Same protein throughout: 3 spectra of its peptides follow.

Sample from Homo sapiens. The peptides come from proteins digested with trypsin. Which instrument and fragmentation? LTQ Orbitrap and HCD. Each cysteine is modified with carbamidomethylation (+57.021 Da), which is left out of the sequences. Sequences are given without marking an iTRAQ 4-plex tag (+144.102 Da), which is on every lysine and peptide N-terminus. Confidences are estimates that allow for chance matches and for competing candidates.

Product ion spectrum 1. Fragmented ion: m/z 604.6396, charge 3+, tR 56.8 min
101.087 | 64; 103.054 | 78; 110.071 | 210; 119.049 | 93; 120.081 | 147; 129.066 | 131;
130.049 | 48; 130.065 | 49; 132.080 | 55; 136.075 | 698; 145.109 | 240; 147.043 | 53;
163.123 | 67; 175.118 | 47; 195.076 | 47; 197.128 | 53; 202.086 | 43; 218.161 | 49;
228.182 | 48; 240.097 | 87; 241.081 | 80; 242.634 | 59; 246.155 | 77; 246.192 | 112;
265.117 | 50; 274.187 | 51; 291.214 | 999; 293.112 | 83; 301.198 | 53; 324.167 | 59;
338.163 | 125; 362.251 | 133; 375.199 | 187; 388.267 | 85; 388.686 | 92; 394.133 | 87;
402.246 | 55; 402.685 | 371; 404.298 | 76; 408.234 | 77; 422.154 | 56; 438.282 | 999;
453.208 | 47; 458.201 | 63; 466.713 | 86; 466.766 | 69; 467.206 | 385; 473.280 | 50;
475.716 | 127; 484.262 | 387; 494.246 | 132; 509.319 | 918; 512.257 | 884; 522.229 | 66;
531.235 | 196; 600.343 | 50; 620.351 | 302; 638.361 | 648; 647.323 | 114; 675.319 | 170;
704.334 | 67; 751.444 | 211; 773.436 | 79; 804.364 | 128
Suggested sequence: TEHYEEQIEAFK
Chance of being right: 0.99
Runners-up: none in contention
What each peak is:
imm. H: 110.071
imm. F: 120.081
imm. Y: 136.075
intact tag: 145.109
a1: 218.161
b1: 246.155
int. YE-28: 265.117
y1-17: 274.187
y1: 291.214
int. YE: 293.112
b4^2: 338.163
b2: 375.199
b5^2: 402.685
int. YEE: 422.154
y2: 438.282
b6-18^2: 458.201
b6^2: 467.206
a3: 484.262
b3-18: 494.246
y3: 509.319
b3: 512.257
b7-18^2: 522.229
b7^2: 531.235
y4-18: 620.351
y4: 638.361
a4: 647.323
b4: 675.319
y5: 751.444
b5: 804.364

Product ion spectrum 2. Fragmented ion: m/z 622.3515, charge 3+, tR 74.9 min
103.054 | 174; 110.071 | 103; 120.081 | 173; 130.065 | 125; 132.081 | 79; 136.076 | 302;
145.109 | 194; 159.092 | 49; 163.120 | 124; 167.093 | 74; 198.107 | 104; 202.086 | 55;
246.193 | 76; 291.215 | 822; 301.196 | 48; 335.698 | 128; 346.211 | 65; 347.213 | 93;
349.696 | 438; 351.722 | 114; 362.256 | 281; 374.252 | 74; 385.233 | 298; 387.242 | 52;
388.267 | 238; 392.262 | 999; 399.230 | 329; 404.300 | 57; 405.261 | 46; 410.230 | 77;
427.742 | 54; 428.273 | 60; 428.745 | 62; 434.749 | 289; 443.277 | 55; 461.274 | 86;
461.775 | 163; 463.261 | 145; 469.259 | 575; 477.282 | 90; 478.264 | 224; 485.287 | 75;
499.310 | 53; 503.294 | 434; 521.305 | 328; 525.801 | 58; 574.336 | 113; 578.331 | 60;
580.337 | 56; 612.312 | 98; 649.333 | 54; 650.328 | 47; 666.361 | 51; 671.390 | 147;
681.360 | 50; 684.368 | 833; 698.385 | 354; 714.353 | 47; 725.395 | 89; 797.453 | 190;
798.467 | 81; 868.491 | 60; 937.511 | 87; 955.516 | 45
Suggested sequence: RPWNVASLIYETK
Chance of being right: 0.99
Runners-up: none in contention
What each peak is:
imm. Y: 136.076
intact tag: 145.109
imm. W: 159.092
y1: 291.215
b4^2: 349.696
y2-18: 374.252
y2: 392.262
b5^2: 399.230
b6^2: 434.749
b7-18^2: 469.259
b7^2: 478.264
y3-18: 503.294
y3: 521.305
b8-18^2: 525.801
y4-18: 666.361
b4-17: 681.360
y4: 684.368
b4: 698.385
y11-18^2: 725.395
b5: 797.453
b6: 868.491
b7-18: 937.511
b7: 955.516

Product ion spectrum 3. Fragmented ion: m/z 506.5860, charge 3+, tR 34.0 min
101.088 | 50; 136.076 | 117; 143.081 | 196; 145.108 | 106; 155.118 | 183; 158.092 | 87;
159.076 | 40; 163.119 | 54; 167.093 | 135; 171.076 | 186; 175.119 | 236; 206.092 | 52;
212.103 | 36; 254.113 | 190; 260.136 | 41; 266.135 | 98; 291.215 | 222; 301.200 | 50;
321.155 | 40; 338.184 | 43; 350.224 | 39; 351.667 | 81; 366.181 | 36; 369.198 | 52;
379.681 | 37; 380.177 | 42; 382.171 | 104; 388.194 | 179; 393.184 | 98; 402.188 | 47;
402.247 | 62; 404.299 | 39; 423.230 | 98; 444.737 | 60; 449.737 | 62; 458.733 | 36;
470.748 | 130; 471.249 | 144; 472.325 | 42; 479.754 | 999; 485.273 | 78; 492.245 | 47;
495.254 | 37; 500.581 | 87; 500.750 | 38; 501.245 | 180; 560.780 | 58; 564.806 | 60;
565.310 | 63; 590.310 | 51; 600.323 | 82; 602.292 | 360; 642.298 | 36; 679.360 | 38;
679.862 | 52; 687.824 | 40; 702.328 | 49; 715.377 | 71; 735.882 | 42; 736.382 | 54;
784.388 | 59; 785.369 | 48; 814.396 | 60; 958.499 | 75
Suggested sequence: DRDGNTLTYYR
Chance of being right: 0.99
Runners-up: none in contention
What each peak is:
imm. Y: 136.076
intact tag: 145.108
y1-17: 158.092
y1: 175.119
b1: 260.136
b3^2: 266.135
y2-17: 321.155
y2: 338.184
b5^2: 351.667
b6-18^2: 393.184
b6^2: 402.188
b7^2: 458.733
parent-18^3: 500.581
y3: 501.245
y4: 602.292
b5: 702.328
y5: 715.377
b6-18: 785.369

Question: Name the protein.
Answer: Complement component C9 (C9, P02748).

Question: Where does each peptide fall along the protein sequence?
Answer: DRDGNTLTYYR (184-194), RPWNVASLIYETK (195-207), TEHYEEQIEAFK (214-225).

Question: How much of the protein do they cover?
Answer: Coverage: 36 of 559 residues, 6%.